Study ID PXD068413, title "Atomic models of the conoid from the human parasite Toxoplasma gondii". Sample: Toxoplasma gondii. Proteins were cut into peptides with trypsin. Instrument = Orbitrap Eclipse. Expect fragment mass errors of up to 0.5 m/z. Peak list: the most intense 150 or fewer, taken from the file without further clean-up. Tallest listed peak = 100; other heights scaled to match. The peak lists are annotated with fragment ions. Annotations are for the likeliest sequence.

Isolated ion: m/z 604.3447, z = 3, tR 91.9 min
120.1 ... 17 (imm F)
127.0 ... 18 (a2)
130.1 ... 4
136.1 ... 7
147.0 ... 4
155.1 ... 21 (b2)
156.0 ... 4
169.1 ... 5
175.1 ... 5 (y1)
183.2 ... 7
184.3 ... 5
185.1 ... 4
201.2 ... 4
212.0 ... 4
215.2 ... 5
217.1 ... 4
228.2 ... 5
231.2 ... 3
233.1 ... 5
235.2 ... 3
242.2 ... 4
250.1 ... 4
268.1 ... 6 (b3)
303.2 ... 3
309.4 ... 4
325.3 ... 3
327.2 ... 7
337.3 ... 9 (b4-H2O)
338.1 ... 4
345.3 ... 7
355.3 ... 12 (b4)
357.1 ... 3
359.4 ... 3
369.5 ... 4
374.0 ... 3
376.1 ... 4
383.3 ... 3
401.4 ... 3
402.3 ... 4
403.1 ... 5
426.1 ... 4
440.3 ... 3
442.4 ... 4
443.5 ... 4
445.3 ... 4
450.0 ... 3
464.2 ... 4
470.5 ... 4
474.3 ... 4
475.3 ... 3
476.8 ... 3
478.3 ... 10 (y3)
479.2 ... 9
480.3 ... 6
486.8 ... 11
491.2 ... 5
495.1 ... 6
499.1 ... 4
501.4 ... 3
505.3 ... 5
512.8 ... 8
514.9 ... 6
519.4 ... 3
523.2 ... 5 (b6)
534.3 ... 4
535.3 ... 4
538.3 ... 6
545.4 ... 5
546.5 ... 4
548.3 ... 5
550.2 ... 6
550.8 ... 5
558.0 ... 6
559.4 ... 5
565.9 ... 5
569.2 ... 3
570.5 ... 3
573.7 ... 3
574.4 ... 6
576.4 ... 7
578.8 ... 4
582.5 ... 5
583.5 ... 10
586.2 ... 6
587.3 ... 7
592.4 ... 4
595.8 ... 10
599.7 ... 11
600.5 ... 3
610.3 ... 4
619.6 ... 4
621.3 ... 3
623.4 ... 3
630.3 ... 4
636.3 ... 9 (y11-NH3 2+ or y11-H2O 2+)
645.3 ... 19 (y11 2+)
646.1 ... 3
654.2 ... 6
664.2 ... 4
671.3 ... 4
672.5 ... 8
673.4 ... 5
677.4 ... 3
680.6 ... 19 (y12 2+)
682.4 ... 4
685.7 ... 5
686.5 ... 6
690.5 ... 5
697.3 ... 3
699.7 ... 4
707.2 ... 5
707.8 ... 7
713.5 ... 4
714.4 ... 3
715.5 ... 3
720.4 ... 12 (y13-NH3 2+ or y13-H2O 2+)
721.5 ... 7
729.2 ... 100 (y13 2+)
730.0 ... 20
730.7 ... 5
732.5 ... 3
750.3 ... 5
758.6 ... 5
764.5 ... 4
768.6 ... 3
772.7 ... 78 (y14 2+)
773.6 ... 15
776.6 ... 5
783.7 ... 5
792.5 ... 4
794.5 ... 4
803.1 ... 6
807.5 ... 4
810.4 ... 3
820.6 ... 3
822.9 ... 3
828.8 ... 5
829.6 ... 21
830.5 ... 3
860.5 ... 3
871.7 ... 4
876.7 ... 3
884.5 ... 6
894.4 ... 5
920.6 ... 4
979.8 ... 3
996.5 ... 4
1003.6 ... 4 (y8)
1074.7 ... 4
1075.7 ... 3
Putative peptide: GPLSPATLASILPDFRR (secure, 99%)
Mods: none
Molecular formula: C82H135N23O23
Calculated monoisotopic mass: 1810.0101 Da
Intensity explained: 34%
Protein match: Uncharacterized protein (TGME49_292975, A0A125YQR9)
Species: Toxoplasma gondii
Neutral mass: 1810.012 Da